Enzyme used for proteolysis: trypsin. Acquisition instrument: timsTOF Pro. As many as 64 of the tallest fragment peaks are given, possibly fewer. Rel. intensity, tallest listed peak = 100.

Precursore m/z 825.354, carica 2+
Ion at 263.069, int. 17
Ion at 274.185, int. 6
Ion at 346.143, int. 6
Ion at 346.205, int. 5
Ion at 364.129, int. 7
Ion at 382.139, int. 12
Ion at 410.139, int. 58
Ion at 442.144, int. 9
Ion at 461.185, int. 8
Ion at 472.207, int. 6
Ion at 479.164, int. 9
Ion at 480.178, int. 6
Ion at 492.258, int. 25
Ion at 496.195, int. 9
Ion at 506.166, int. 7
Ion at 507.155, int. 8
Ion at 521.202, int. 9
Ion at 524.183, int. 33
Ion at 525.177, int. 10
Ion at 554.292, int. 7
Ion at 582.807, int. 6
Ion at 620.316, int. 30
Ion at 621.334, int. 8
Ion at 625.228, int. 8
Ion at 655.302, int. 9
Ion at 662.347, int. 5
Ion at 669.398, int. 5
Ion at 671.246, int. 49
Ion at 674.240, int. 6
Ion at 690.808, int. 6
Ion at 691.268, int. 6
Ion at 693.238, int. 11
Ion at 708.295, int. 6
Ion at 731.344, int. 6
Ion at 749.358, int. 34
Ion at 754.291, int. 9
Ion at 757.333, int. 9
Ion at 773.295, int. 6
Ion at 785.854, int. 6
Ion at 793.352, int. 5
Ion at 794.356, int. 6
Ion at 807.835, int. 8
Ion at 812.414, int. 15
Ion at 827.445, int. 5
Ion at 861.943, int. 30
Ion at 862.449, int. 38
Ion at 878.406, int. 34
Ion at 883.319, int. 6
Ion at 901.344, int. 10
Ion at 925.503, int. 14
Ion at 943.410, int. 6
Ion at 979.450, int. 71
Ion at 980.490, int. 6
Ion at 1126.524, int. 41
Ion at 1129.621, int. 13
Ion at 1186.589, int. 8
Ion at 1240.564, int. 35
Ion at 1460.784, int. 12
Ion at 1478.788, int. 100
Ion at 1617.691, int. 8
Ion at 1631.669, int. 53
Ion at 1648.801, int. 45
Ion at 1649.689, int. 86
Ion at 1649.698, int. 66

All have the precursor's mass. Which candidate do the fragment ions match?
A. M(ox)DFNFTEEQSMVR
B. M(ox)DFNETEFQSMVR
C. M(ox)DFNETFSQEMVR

M(ox)DFNFTEEQSMVR, choice A. Matches (b and y ions) = 13 for A, 9 for B and 8 for C.

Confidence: very strong
Assigned peaks: 1649.69 p; 979.45 y8; 410.14 b3; 671.25 b5; 1126.52 y9; 1240.56 y10; 749.36 y6; 878.41 y7; 524.18 b4; 620.32 y5; 492.26 y4; 263.07 b2; 382.14 a3; 901.34 b7; 754.29 b6-H2O; 507.16 b4-NH3; 506.17 b4-H2O; 274.19 y2; 883.32 b7-H2O; 708.30 b6-CH4SO; 731.34 y6-H2O; 793.35 p-CH4SO^2